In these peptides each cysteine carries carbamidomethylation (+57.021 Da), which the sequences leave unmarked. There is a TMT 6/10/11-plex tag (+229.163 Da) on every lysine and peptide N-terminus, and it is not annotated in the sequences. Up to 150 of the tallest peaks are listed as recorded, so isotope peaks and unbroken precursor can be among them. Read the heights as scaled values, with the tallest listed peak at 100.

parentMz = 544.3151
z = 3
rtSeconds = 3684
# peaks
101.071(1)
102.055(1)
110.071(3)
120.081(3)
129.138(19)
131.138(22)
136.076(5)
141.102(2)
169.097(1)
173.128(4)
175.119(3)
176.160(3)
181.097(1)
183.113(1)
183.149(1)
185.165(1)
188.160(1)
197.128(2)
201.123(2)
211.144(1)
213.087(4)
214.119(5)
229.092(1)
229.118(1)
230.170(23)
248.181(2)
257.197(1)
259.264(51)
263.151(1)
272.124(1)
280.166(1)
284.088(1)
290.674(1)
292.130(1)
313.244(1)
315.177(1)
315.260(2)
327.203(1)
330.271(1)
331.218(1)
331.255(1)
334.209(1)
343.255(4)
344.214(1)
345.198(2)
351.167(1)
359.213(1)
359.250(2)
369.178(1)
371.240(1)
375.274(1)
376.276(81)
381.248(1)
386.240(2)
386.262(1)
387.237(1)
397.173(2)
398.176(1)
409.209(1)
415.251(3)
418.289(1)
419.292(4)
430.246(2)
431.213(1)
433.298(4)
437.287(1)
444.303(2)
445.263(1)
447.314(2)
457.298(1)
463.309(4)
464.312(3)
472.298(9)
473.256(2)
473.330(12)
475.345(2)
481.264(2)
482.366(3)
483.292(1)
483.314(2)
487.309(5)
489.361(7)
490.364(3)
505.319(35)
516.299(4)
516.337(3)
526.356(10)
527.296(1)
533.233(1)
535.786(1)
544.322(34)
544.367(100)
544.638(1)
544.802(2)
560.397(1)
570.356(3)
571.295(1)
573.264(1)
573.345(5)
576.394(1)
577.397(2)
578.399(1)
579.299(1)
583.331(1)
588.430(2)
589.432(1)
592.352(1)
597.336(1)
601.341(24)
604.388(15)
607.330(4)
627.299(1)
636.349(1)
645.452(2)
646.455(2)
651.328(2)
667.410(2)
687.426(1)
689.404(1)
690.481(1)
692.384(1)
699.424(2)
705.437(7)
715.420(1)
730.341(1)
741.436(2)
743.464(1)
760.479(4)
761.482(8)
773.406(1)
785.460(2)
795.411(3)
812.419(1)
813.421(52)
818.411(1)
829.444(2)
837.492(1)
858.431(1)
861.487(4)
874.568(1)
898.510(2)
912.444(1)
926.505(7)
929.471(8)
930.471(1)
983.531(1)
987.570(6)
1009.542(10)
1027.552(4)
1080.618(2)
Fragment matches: 376.276 -> y1 | 505.319 -> y2 | 604.388 -> y3 | 705.437 -> y4 | 343.255 -> b1 | 472.298 -> b2 | 601.341 -> b3 | 813.421 -> b5 | 926.505 -> b6 | 1027.552 -> b7 | 359.250 -> y1-NH3 | 487.309 -> y2-H2O | 687.426 -> y4-H2O | 344.214 -> y4-H2O 2+ | 583.331 -> b3-H2O | 795.411 -> b5-H2O | 1009.542 -> b7-H2O | 315.260 -> a1 | 444.303 -> a2 | 573.345 -> a3 | 898.510 -> a6 | 173.128 -> int TV-CO | 183.113 -> int TV-H2O | 201.123 -> int TV | 213.087 -> int PD | 229.118 -> int DL | 102.055 -> Imm-E | 230.170 -> intact tag | 129.138 -> reporter ion | 131.138 -> reporter ion
Proposed sequence: LEEPDLTVEK
Chance of being right: 99%
Chemical formula: C67[13C]8H125N13[15N]2O24
Calculated monoisotopic mass: 1629.9231 Da
Bonds covered: 8 of 9
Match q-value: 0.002
Protein match: Phosphoenolpyruvate-protein phosphotransferase (ptsI, P08838)
Observed mass: 1629.923 Da

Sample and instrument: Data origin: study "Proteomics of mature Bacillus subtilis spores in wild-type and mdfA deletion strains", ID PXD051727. This one is from Bacillus subtilis PY79. Peptides were generated by digestion with trypsin. Note that the instrument was Orbitrap Fusion.